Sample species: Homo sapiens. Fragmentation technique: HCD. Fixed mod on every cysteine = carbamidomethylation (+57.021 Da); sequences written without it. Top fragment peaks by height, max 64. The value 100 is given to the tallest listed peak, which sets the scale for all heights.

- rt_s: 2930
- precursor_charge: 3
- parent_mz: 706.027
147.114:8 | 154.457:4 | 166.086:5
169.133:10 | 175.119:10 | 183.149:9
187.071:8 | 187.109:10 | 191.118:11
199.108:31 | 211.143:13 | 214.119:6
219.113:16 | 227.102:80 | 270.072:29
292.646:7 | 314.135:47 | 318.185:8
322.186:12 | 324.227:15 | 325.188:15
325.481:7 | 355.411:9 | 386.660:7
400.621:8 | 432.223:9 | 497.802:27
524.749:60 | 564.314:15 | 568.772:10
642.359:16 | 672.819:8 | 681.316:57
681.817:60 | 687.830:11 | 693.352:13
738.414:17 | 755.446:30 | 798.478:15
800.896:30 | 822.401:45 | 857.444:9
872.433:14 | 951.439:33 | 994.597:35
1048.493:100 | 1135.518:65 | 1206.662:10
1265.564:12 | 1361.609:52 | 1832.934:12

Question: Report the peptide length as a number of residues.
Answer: 18 residues in total.

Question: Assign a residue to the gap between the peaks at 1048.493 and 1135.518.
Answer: Subtraction gives 87.025, which matches the residue mass of serine (S) (87.032).

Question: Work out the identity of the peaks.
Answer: y8 = 1048.493 | internal-PE = 227.102 | y9 = 1135.518 | y8^2 = 524.749 | y11^2 13C = 681.817 | y11^2 = 681.316 | y11 = 1361.609 | internal-PES = 314.135 | y6 = 822.401 | y7 = 951.439 | internal-PE-CO = 199.108 | b7 = 755.446 | b7-NH3 = 738.414 | b6 = 642.359 | b2 = 219.113 | internal-NPL = 325.188 | internal-PLI = 324.227 | y4 = 564.314 | y5 = 693.352 | internal-PL = 211.143 | y2 = 322.186 | a2 = 191.118 | y1 = 175.119 | internal-PL-CO = 183.149 | b4 = 432.223 | b3 = 318.185 | internal-VN = 214.119

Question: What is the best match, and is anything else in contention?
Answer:
* AFVNPLIPESPEEEELFR: 0.99